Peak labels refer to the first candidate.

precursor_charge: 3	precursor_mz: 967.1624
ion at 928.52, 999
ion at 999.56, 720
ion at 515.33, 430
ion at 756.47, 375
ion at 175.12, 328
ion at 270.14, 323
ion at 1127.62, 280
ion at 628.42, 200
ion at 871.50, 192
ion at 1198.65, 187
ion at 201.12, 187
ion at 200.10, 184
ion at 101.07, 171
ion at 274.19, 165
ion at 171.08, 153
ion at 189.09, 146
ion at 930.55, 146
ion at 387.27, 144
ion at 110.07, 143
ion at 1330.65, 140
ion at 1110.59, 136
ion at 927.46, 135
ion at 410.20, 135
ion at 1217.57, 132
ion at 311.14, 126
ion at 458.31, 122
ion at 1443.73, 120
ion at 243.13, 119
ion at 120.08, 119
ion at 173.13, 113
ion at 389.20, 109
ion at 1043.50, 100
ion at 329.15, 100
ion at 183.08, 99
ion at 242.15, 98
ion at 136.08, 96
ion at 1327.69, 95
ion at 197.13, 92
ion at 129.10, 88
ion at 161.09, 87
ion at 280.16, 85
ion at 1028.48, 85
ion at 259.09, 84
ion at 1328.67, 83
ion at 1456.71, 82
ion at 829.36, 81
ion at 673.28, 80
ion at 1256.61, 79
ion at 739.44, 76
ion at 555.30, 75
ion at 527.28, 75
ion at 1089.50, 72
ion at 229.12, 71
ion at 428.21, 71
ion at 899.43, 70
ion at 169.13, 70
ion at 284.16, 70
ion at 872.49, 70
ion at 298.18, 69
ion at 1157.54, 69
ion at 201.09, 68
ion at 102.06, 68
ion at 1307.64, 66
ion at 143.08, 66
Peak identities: 175.12 y1 +R, 274.19 y2 +V, 387.27 y3 +L, 458.31 y4 +A, 515.33 y5 +G, 628.42 y6 +L, 756.47 y7 +Q, 871.50 y8 +D, 928.52 y9 +G, 999.56 y10 +A, 1127.62 y11 +Q, 1198.65 y12 +A, 1327.69 y13 +E, 189.09 b2 +ST, 389.20 b4 +VT, 1089.50 b10, 1217.57 b11 +Q, 1330.65 b12 +I, 1443.73 b13 +L, 739.44 y7-NH3, 1110.59 y11-NH3, 555.30 y11-H2O 2+, 171.08 b2-H2O, 270.14 b3-H2O, 428.21 b5-H2O, 527.28 b6-H2O, 161.09 a2, 173.13 int(TV-CO), 183.08 int(EA-H2O), 200.10 int(AQ), 201.09 int(EA), 201.12 int(TV), 229.12 int(VE), 242.15 int(QI), 243.13 int(LE), 259.09 int(EE), 311.14 int(EAQ-H2O), 329.15 int(EAQ), 101.07 Imm-Q, 102.06 Imm-E, 110.07 Imm-H, 120.08 Imm-F
Putative peptide: STVTGVEMFHQILEEAQAGDQLGALVR - 99%
Modifications: none | Chemical formula: C125H203N35O42S | Calculated monoisotopic mass: 2898.4546 Da | Mass error: +3.7 ppm | Cleavages seen: 19 of 26 | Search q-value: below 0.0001 | Neutral mass: 2898.465 Da | Residues whose order the peaks leave open: S1-T2, V3-T4, G5-H10

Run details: The sample was prepared from Drosophila melanogaster. The digest was prepared with trypsin. Instrument: Q Exactive; fragmentation: HCD.